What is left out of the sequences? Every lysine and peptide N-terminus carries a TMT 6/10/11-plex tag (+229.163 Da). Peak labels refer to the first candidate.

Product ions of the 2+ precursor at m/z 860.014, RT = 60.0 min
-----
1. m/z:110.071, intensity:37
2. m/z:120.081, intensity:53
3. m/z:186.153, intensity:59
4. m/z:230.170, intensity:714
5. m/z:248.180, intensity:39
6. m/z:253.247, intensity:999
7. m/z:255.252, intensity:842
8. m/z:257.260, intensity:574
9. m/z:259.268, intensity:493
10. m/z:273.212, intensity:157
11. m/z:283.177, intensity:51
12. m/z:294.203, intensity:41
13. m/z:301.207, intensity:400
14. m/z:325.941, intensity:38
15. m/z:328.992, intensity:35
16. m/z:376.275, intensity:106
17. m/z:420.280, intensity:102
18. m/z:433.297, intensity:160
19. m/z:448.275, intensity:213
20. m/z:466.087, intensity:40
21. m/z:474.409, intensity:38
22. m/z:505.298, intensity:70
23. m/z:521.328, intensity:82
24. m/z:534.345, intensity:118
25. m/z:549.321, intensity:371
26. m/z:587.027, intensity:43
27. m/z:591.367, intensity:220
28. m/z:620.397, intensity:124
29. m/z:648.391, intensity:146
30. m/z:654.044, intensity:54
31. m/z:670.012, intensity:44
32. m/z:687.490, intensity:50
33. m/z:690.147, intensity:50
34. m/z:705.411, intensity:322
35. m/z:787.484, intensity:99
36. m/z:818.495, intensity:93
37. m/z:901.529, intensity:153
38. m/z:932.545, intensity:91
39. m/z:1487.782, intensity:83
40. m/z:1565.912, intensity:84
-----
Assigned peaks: 376.275 is y1 | 433.297 is y2 | 534.345 is y3 | 591.367 is y4 | 787.484 is y6 | 901.529 is y8 | 301.207 is b1 | 448.275 is b2 | 549.321 is b3 | 648.391 is b4 | 705.411 is b5 | 818.495 is b6 | 932.545 is b8 | 273.212 is a1 | 420.280 is a2 | 521.328 is a3 | 620.397 is a4 | 120.081 is immonium F | 230.170 is whole tag
Best candidate: AFTVGIGGPVGTGK
Probability correct: 99%
Calculated mass: 1718.0133 Da
Bonds covered: 11 of 13
Order not shown by the fragments: P9-V10

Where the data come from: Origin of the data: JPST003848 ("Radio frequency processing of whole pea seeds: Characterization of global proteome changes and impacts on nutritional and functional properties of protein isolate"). The sample is from Lathyrus oleraceus subsp. oleraceus. Sample details: material: seed protein isolate. The peptides result from digestion with trypsin. For these measurements the instrument was Q Exactive.